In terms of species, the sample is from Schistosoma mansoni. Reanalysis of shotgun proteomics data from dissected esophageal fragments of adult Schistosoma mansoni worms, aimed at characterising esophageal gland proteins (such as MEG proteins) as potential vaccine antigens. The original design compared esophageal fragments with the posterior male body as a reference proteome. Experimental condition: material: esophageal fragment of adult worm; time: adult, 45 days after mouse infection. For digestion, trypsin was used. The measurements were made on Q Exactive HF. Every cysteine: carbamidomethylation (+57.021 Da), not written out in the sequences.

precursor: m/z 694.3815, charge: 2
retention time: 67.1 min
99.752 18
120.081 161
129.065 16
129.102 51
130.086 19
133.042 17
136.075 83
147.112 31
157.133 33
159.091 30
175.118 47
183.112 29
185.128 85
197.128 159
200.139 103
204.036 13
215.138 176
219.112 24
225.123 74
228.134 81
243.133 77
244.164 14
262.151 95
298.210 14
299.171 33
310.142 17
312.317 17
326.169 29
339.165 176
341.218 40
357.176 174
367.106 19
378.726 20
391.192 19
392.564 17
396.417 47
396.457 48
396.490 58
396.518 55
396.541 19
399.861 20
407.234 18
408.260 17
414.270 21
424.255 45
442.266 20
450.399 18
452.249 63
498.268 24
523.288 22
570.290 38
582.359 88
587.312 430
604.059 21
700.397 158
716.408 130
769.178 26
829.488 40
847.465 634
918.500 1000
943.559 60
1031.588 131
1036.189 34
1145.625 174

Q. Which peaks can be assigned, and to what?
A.
175.118 y(1)+
262.151 y(2)+
391.192 y(3)+
587.312 y(5)+
700.397 y(6)+
847.465 y(7)+
918.500 y(8)+
1031.588 y(9)+
1145.625 y(10)+
243.133 b(2)+
357.176 b(3)+
570.290 y(5)-NH3+
225.123 b(2)-H2O+
339.165 b(3)-H2O+
452.249 b(4)-H2O+
523.288 b(5)-H2O+
215.138 a(2)+
157.133 internal IA-CO
185.128 internal IA
197.128 internal PV
200.139 internal IN-CO
219.112 internal AF
228.134 internal IN
299.171 internal NIA
326.169 internal PVE
341.218 internal INI
120.081 imm. F

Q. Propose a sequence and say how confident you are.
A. EINIAFLPVESR (99%)

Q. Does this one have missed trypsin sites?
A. There are none.

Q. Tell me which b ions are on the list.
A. b2 and b3.

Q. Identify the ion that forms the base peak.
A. The signal at m/z 918.500 is annotated y(8)+: the last 8 residues (AFLPVESR), charge 1+.

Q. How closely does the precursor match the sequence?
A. Compared with the calculated m/z (694.3826), the error amounts to -1.6 ppm.